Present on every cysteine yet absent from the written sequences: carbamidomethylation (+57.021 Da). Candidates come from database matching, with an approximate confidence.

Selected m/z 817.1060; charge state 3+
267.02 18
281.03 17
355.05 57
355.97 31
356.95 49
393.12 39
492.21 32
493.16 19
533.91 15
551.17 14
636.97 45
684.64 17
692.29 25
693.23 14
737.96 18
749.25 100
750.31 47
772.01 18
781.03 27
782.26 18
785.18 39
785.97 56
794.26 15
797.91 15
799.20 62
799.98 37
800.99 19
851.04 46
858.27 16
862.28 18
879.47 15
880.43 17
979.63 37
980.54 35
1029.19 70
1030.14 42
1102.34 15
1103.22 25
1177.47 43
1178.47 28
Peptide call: WTGISALEYGVPVTLIGEAVFAR (confidence 0.90)
PTMs: none
Calculated mass: 2448.3053 Da
Error: -3.7 ppm
Matched intensity: 49%
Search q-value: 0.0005
Observed mass: 2448.296 Da
Residues the ladder does not order: W1-E8, Y9-V11, P12-T14, E18-A19, A22-R23
Fragment matches:
y7	749.25
b20++	1029.19
y7 isotope	750.31
b16++	851.04
y12++	636.97
b11	1177.47
y3	393.12
b19++	979.63
y4	492.21
b11 isotope	1178.47
y6	692.29
y8	862.28
b14++	737.96
b8	858.27
b21++	1102.34
b15++	794.26
b17++	879.47
y6 isotope	693.23

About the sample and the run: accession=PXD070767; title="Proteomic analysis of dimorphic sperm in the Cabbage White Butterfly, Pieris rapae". Sample from Pieris rapae rapae. The digestion used trypsin. Fragment spectra were generated by CID and measured on Orbitrap Fusion Lumos. Expect fragment mass errors of up to 0.5 m/z.